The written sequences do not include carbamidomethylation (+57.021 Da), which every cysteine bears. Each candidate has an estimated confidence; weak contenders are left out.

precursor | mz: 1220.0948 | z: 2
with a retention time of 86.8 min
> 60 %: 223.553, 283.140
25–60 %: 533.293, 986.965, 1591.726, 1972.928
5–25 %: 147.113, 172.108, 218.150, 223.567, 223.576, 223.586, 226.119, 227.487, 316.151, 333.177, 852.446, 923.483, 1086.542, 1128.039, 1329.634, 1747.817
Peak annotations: 147.113 (y1); 218.150 (y2); 226.119 (internal QP); 283.140 (internal PGQ); 316.151 (y3-17); 333.177 (y3); 533.293 (y5); 852.446 (y8); 923.483 (y9); 986.965 (y18^2+); 1086.542 (y10); 1128.039 (y21^2+); 1329.634 (y12); 1591.726 (y14); 1747.817 (y16); 1972.928 (y18)
Rank 1: ALPGQPQGVDFDQYAGYVTVDAK - 0.99
Modifications: none | Elemental formula: C110H163N27O36 | Cleavages seen: 12 of 22 | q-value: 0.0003 | Organism: Cajanus cajan | Precursor neutral mass: 2438.175 Da

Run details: Organism of origin: Cajanus cajan. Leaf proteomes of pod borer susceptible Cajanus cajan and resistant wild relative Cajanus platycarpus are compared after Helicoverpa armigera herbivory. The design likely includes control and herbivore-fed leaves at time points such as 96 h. Sample conditions: material: leaf. Digestion: trypsin. Source instrument: Q Exactive HF.